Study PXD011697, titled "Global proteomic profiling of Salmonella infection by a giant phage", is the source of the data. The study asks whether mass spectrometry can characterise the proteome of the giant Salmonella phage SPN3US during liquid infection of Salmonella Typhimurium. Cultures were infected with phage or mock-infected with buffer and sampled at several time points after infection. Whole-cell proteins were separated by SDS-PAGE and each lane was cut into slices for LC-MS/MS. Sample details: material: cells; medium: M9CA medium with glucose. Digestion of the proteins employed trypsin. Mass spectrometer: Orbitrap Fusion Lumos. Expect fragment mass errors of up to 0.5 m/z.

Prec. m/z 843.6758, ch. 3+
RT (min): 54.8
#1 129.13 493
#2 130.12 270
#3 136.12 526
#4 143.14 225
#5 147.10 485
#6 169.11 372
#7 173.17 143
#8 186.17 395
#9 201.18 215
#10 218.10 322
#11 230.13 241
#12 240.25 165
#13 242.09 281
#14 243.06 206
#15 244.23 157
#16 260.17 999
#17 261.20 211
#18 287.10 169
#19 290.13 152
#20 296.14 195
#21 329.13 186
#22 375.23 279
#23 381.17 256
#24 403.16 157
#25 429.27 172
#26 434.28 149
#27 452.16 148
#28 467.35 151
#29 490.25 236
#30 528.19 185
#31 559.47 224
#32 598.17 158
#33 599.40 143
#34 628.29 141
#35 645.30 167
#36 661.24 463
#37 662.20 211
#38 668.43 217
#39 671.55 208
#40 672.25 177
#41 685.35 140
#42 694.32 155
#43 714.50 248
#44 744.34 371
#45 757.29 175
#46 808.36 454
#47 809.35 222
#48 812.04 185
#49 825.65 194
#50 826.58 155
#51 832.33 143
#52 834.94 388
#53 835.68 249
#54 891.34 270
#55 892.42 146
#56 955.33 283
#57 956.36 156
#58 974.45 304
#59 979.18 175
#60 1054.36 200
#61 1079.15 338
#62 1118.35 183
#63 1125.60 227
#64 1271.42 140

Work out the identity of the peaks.
- y1-18, 129.13
- imm. Y, 136.12
- y1, 147.10
- b2, 186.17
- y2, 260.17
- y3, 375.23
- b4, 403.16
- y4, 490.25
- y6, 661.24
- y6 iso1, 662.20
- y11(2+), 668.43
- y13-18(2+), 744.34
- y7, 808.36
- y7 iso1, 809.35
- y15(2+), 832.33
- y8, 955.33
- y8 iso1, 956.36
- y9, 1118.35

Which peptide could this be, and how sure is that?
  GQGC[+57.0215]YATGAGTGIGC[+57.0215]YM[+15.9949]M[+15.9949]GNDDLK (near certain, 99%)

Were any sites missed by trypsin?
No, none.